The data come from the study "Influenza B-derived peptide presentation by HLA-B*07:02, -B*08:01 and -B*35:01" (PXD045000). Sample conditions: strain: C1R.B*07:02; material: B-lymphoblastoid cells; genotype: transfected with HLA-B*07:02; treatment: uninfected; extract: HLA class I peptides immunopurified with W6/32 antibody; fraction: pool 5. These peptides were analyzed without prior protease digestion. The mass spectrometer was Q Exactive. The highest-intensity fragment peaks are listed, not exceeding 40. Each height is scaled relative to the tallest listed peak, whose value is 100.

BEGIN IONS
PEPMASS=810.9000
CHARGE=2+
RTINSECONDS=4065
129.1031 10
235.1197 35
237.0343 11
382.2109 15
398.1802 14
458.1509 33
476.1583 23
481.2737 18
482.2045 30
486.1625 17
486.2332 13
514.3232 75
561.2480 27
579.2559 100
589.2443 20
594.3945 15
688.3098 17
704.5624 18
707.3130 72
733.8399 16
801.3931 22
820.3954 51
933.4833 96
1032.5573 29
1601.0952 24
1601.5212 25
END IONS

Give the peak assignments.
  235.12 internal-PH
  398.18 internal-PHY
  458.15 b5-H2O
  476.16 b5
  482.20 y3
  561.25 y4-H2O
  579.26 y4
  589.24 b6
  688.31 b7
  707.31 y6
  801.39 b8
  820.40 y7
  933.48 y8
  1032.56 y9

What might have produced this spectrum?
DGSTDLVLIGAPHYY [high, 99%]

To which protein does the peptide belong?
Integrin alpha-X (ITGAX, P20702), residues 470 to 484.

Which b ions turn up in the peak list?
b5, b6, b7 and b8.

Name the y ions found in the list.
y3, y4, y6, y7, y8 and y9.